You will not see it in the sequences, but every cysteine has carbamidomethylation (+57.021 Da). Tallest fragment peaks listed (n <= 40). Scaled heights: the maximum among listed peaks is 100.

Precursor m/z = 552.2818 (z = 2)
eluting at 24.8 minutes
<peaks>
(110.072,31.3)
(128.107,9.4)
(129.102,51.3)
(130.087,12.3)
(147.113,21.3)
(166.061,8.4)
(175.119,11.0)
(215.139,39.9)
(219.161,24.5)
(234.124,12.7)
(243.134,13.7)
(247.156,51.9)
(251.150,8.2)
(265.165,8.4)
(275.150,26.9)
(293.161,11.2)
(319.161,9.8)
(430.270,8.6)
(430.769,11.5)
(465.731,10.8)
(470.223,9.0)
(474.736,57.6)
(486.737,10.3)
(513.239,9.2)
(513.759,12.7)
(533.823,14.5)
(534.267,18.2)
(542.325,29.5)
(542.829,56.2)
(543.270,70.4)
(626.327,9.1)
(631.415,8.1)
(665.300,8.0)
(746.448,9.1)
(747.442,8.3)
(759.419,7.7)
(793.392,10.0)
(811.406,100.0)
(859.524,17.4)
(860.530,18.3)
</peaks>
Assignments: 811.406 [y8], 474.736 [y9^2], 129.102 [y1-H2O], 110.072 [imm. H], 275.150 [b2-H2O], 147.113 [y1], 130.087 [y1-NH3], 293.161 [b2], 465.731 [y9-H2O^2], 793.392 [y8-H2O], 319.161 [y3], 128.107 [a1], 513.239 [y5], 626.327 [y6], 470.223 [b9-H2O^2], 265.165 [a2]
ID: [Acetyl]-LHGQLGHGDK
Probability: 99%
PTMs: acetylation on the N-terminus; Chemical formula: C47H74N16O15; Mass error: -2.6 ppm; Explained intensity: 45%; Protein: Serine/threonine-protein kinase Nek9 (NEK9, Q8TD19); Position in protein: 402-411; Species: Homo sapiens

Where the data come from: Species of origin: Homo sapiens. Conditions of this sample: material: cultured breast cancer cells. The digest was prepared with trypsin. Which fragmentation method? HCD.